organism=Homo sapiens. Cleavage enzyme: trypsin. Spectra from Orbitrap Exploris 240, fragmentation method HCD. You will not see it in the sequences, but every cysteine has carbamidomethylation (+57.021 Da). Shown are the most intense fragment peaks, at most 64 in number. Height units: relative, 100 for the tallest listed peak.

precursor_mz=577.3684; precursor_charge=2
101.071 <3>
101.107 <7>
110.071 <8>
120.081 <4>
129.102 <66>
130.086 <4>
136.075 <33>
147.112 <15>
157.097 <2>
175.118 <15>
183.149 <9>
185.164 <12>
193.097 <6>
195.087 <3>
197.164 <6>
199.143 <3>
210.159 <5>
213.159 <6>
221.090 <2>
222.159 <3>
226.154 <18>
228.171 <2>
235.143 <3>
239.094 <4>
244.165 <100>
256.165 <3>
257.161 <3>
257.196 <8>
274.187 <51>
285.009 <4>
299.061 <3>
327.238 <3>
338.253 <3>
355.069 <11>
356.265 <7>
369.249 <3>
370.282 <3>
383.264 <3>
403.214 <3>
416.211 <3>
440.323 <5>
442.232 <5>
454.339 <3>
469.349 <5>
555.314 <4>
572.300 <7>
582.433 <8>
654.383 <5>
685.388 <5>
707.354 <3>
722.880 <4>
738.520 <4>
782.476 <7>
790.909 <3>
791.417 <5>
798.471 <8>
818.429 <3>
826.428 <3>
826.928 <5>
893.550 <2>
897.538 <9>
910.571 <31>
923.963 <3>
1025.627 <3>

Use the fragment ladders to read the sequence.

The 2+ precursor at m/z 577.3684 corresponds to a neutral mass of 1152.722 Da.

Take water plus a proton (19.018) as the start and read the y series from the C-terminus:
y1 147.112: +128.094 = K
y2 244.165: +97.053 = P
y4 416.211: +172.046 = a gap that fits D + G (order open)
y ion 572.300: +156.089 = a gap that fits R, or G + V (order open)
y ion 685.388: +113.088 = L/I
y ion 798.471: +113.083 = L/I
y ion 897.538: +99.067 = V
y ion 1025.627: +128.089 = K
Gap between the last y ion and the whole peptide (MH+): 128.10 = K

The b-ion series, read from the N-terminus, with a start of 1.007 (one proton):
b2 257.196: +256.189 = a gap consistent with K + K
b3 356.265: +99.069 = V
b4 469.349: +113.084 = L/I
b5 582.433: +113.084 = L/I
b ion 738.520: +156.087 = a gap that fits R, or G + V (order open)
b ion 910.571: +172.051 = a gap that fits D + G (order open)
How far from the last b ion to MH+ minus water? 225.15 = a gap that fits K + P (order open)

Combined: KKVLL[156.087][172.051]PK. These steps give only the mass of each gap. L stands for leucine or isoleucine, which have the same mass.

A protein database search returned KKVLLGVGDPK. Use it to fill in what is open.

- GV: calculated 156.090, observed 156.087
- GD: calculated 172.048, observed 172.051
The peptide's calculated mass is 1152.723 Da.

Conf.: high
Peak identities: y2 = 244.165; y1-H2O = 129.102; b9 = 910.571; y2-H2O = 226.154; y1 = 147.112; y9 = 897.538; b5 = 582.433; b2 = 257.196; y8 = 798.471; y6 = 572.300; a1 = 101.107; b3 = 356.265; b4 = 469.349; y7 = 685.388; y1-NH3 = 130.086; b7 = 738.520; internal VLLG = 383.264; y10 = 1025.627; b3-H2O = 338.253; internal KVLL = 454.339; y4 = 416.211; b9-NH3 = 893.550